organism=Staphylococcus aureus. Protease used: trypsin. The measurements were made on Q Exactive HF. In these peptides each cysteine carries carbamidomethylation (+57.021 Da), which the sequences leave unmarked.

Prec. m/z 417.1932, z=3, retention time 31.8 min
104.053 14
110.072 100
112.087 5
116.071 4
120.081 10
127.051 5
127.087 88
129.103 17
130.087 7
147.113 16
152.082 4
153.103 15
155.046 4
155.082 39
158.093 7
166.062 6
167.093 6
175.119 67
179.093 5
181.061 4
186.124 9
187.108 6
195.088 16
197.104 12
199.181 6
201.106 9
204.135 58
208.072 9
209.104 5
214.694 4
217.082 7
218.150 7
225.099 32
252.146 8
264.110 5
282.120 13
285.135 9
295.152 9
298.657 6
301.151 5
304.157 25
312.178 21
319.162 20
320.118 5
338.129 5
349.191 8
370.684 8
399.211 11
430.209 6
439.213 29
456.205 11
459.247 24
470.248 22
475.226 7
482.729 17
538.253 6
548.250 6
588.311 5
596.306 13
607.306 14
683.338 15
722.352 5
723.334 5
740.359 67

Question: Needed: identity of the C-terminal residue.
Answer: The residue is arginine (R).

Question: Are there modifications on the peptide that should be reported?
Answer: No, nothing to report.

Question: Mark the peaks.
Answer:
  175.12 y1 +R
  312.18 y2 +H
  459.25 y3 +F
  596.31 y4 +H
  298.66 y4^2+
  683.34 y5 +S
  740.36 y6 +G
  370.68 y6^2+
  439.21 y7^2+ +H
  482.73 y8^2+ +S
  548.25 y9^2+ +M
  155.08 b2 +GP
  158.09 y1-NH3
  295.15 y2-NH3
  722.35 y6-H2O
  723.33 y6-NH3
  430.21 y7-H2O^2+
  127.09 a2
  167.09 int HG-CO
  195.09 int HG
  197.10 int SH-CO
  225.10 int SH
  264.11 int SHG-H2O
  282.12 int SHG
  285.14 int HF
  104.05 immonium M
  110.07 immonium H
  112.09 immonium R-NH3
  120.08 immonium F

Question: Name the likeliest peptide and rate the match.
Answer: GPMSHGSHFHR (confidence 99%)